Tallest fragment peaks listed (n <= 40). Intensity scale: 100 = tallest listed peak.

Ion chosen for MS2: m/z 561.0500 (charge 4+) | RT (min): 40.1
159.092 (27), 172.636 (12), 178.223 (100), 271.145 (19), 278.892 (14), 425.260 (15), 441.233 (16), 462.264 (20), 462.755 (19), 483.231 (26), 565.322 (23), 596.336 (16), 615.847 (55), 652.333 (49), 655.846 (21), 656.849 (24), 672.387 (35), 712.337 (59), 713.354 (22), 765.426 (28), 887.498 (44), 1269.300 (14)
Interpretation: RNPDTQWITK[+114.0429]PVHK[+114.0429]HR
Confidence: tentative, 40%
Alternative assignments: another sequence or form (tentative, 60%)
Fragment assignments: b6 at 712.34, y8(2+) at 615.85, y6 at 887.50, y9(2+) at 672.39, y10(2+) at 765.43, imm W at 159.09, b4 at 483.23, y7(2+) at 565.32

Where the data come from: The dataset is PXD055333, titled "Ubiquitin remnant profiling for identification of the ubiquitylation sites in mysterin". The analysed material came from Homo sapiens. Experimental condition: strain: HEK293T; material: cells; genotype: mysterin wild type overexpression; extract: K-ε-GG ubiquitin remnant peptide enrichment. The digest was prepared with trypsin. MS/MS on Orbitrap Fusion Lumos, fragmentation by HCD.